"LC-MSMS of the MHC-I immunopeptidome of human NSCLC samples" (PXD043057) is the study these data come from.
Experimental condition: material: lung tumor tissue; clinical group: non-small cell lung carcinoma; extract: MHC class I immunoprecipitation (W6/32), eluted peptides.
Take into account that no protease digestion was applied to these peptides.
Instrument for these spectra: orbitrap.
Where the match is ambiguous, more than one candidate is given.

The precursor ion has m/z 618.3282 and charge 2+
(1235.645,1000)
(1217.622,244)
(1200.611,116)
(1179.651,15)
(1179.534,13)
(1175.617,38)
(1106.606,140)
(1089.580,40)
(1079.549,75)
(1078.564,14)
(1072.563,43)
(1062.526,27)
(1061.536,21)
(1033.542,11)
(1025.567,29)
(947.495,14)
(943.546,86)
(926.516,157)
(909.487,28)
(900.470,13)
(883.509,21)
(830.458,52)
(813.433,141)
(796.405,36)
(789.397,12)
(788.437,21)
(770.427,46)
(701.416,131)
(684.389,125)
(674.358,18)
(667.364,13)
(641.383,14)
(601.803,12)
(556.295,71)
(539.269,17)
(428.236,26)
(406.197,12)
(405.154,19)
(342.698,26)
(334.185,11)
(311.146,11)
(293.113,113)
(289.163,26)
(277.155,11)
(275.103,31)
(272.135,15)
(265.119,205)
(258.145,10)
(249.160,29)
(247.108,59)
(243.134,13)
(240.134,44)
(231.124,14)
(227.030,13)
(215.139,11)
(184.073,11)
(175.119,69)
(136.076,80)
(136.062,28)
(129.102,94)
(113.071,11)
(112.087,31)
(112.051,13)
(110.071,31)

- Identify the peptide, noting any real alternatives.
  EYLEKQRNR
Estimated confidence: firm

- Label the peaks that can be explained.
  1235.645  precursor
265.119  a2
926.516  y7-NH3
813.433  y6-NH3
1106.606  y8
701.416  y5
684.389  y5-NH3
293.113  b2
943.546  y7
136.076  immonium Y
556.295  y4-NH3
175.119  y1
830.458  y6
240.134  int(EK-H2O)
1089.580  y8-NH3
275.103  b2-H2O
112.087  immonium R-NH3
249.160  int(YL-CO)
289.163  y2
342.698  y5-NH3^2+
428.236  y3-NH3
1061.536  b8
272.135  y2-NH3
947.495  b7
243.134  int(LE)
406.197  b3
277.155  int(YL)
1033.542  a8
215.139  int(LE-CO)
258.145  int(EK)

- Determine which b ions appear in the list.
  b2, b3, b7 and b8.

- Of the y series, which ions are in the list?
  y1, y2, y5, y6, y7 and y8.